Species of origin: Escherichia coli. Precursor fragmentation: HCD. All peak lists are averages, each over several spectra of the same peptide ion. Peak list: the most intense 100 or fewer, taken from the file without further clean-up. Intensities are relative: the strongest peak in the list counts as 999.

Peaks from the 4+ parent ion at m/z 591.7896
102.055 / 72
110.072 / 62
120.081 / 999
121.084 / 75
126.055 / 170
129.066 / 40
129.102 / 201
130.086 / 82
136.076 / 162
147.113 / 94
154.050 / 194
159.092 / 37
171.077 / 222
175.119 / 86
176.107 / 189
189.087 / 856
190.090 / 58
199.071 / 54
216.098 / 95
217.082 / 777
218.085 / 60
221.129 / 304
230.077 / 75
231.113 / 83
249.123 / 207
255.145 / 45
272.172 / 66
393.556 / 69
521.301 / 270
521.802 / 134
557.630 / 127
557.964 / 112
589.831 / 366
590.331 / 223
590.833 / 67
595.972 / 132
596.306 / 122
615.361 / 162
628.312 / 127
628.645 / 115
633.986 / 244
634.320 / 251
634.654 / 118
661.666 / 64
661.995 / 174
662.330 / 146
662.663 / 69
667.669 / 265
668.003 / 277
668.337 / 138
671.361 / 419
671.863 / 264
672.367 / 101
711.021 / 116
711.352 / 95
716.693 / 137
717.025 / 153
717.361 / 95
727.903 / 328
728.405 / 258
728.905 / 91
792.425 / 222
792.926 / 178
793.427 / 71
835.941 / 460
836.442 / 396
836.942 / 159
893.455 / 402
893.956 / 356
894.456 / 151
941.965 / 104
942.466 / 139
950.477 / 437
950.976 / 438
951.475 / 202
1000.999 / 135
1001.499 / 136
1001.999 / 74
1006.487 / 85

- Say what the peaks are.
  175.119 (y1), 272.172 (y2), 615.361 (y5), 521.301 (y9^2+), 589.831 (y10^2+), 393.556 (y10^3+), 671.361 (y11^2+), 727.903 (y12^2+), 792.425 (y13^2+), 835.941 (y14^2+), 557.630 (y14^3+), 893.455 (y15^2+), 595.972 (y15^3+), 950.477 (y16^2+), 633.986 (y16^3+), 1000.999 (y17^2+), 667.669 (y17^3+), 716.693 (y18^3+), 217.082 (b2), 255.145 (y2-17), 941.965 (y16-17^2+), 199.071 (b2-18), 189.087 (a2), 216.098 (internal TN), 221.129 (internal FT-28), 230.077 (internal ND), 231.113 (internal FT-18), 249.123 (internal FT), 102.055 (Imm-E), 110.072 (Imm-H), 120.081 (Imm-F), 136.076 (Imm-Y), 121.084 (Imm-F 13C), 190.090 (a2 13C), 218.085 (b2 13C), 521.802 (y9^2+ 13C), 557.964 (y14^3+ 13C), 590.331 (y10^2+ 13C), 590.833 (y10^2+ 13C2), 596.306 (y15^3+ 13C), 634.320 (y16^3+ 13C), 634.654 (y16^3+ 13C2), 668.003 (y17^3+ 13C), 668.337 (y17^3+ 13C2), 671.863 (y11^2+ 13C), 672.367 (y11^2+ 13C2), 717.025 (y18^3+ 13C), 717.361 (y18^3+ 13C2), 728.405 (y12^2+ 13C), 728.905 (y12^2+ 13C2), 792.926 (y13^2+ 13C), 793.427 (y13^2+ 13C2), 836.442 (y14^2+ 13C), 836.942 (y14^2+ 13C2), 893.956 (y15^2+ 13C), 894.456 (y15^2+ 13C2), 942.466 (y16-17^2+ 13C), 950.976 (y16^2+ 13C), 951.475 (y16^2+ 13C2), 1001.499 (y17^2+ 13C), 1001.999 (y17^2+ 13C2)

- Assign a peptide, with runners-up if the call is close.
  #1 SEFTNDSELYHGNRVPFVPR 99%

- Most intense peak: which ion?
  m/z 120.081 is labelled Imm-F, which refers to the immonium ion of phenylalanine.

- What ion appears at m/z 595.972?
  Ion y15^3+ is the peak at m/z 595.972: the last 15 residues (DSELYHGNRVPFVPR), charge 3+.

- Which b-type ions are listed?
  b2.